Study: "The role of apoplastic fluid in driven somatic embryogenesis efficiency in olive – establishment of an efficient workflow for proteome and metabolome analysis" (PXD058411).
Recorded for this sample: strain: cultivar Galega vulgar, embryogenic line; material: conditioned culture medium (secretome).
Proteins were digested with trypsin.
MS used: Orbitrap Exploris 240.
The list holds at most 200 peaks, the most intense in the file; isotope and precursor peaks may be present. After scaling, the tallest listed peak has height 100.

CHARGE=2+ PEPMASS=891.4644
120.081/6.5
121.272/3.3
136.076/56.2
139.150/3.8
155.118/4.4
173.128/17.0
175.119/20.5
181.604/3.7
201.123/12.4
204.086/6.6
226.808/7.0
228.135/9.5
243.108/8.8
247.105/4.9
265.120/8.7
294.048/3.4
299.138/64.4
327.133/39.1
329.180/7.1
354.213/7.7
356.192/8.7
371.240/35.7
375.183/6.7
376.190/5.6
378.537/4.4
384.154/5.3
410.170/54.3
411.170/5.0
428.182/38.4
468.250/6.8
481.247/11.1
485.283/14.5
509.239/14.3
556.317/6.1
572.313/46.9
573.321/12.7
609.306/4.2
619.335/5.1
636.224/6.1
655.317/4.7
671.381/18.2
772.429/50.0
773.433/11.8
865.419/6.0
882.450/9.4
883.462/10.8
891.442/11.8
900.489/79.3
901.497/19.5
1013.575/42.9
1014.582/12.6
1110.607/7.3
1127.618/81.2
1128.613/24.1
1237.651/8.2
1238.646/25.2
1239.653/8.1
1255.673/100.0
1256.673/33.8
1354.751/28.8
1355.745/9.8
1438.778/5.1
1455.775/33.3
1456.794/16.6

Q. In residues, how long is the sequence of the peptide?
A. Residues: 15.

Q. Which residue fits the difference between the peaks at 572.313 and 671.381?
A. The step is 99.068; valine (V) has residue mass 99.068 and matches it.

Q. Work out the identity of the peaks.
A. imm. Y (136.076); TV-28 internal (173.128); y1 (175.119); TV internal (201.123); VQ internal (228.135); QN internal (243.108); YT-18 internal (247.105); YT internal (265.120); a2 (299.138); b2 (327.133); TVQ internal (329.180); y3-17 (354.213); QNL internal (356.192); y3 (371.240); b3-18 (410.170); b3-18+i (411.170); b3 (428.182); y4-17 (468.250); y4 (485.283); b4-18 (509.239); y5 (572.313); y5+i (573.321); y11-18^2 (619.335); b5 (655.317); y6 (671.381); y7 (772.429); y7+i (773.433); b7-17 (865.419); y8-17 (883.462); y8 (900.489); y8+i (901.497); y9 (1013.575); y9+i (1014.582); y10 (1127.618); y10+i (1128.613); y11-18 (1237.651); y11-17 (1238.646); y11-17+i (1239.653); y11 (1255.673); y11+i (1256.673); y12 (1354.751); y12+i (1355.745); y13-17 (1438.778); y13 (1455.775)

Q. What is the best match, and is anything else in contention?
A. YYTVQNLQTVSNPVR, probability 99%

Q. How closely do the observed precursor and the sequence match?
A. The error is +1.9 ppm relative to the theoretical m/z of 891.4627.

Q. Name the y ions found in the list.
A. y1, y3, y4, y5, y6, y7, y8, y9, y10, y11, y12 and y13.

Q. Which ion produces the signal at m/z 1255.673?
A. m/z 1255.673 = y11; the last 11 residues (QNLQTVSNPVR), charge 1+.

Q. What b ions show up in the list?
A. b2, b3 and b5.